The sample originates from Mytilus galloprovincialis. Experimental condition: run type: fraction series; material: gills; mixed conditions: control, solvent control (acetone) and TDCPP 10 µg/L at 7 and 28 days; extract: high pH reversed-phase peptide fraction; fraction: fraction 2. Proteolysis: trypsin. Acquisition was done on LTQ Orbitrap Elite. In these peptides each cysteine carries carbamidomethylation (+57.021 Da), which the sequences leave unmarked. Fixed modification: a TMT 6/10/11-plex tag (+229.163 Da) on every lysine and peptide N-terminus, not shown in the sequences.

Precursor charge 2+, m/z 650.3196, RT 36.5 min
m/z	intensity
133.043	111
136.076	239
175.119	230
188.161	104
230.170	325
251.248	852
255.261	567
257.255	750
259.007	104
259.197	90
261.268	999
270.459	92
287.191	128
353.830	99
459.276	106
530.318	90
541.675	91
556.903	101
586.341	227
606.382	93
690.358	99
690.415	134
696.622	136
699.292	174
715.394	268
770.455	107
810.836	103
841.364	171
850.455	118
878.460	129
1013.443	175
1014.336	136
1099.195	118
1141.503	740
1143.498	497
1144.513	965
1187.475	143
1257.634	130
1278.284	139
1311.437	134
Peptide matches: {"GTAAAGGYCSR": 0.99}
Mods: only the fixed ones | Precursor mass error: +0.5 ppm | Backbone bonds with an ion: 7 of 10 | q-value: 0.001 | Order not shown by the fragments: T2-A3, C9-S10
Assignments:
- Imm-C(cam), 133.043
- Imm-Y, 136.076
- y1, 175.119
- intact tag, 230.170
- a1, 259.197
- b1, 287.191
- b3, 459.276
- b4, 530.318
- y6, 699.292
- b7, 715.394
- y8, 841.364
- b8, 878.460
- y10, 1013.443